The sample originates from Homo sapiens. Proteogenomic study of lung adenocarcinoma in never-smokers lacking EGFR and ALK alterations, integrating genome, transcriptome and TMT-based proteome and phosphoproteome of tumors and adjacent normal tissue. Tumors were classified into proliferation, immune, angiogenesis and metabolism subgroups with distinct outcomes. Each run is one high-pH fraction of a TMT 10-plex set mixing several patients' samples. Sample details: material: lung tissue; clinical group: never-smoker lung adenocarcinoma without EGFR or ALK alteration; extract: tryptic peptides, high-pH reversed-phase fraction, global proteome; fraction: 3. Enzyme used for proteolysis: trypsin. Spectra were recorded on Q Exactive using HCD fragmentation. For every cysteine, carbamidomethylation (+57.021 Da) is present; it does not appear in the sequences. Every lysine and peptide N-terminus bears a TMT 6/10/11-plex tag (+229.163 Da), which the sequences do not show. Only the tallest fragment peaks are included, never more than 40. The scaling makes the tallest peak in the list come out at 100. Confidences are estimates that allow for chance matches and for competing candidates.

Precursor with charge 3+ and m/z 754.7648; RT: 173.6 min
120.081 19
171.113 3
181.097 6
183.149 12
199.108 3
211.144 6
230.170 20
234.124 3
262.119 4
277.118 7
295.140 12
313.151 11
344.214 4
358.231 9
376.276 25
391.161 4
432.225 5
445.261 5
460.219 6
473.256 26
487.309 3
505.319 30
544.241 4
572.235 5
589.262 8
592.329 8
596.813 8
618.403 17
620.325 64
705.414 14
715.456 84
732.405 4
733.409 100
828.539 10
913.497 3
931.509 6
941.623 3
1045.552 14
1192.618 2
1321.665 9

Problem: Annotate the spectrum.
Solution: y1 +K 376.276, y2 +E 505.319, y3 +L 618.403, y4 +P 715.456, y4²⁺ 358.231, y5 +L 828.539, y6 +I 941.623, b1 +N 344.214, b2 +E 473.256, b3 +F 620.325, b4 +I 733.409, b6 +PT 931.509, b7 +N 1045.552, b8 +F 1192.618, b9 +E 1321.665, y2-H2O 487.309, b6-H2O 913.497, a2 445.261, a3 592.329, a4 705.414, internal PT-CO 171.113, internal PT-H2O 181.097, internal IP-CO 183.149, internal PT 199.108, internal IP 211.144, internal NF-CO 234.124, internal NF 262.119, internal EF 277.118, internal PTN-H2O 295.140, internal PTN 313.151, internal NFE 391.161, internal PTNF 460.219, internal PTNFE 589.262, Imm-F 120.081, intact tag 230.170

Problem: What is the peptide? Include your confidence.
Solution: NEFIPTNFEILPLEK
Confidence: 99%

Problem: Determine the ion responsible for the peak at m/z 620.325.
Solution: m/z 620.325 = b3; the first 3 residues (NEF), charge 1+.

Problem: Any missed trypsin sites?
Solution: None.

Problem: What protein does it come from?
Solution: Insulin-degrading enzyme (IDE, P14735), residues 528 to 542.

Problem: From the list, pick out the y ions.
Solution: y1, y2, y3, y4, y5 and y6.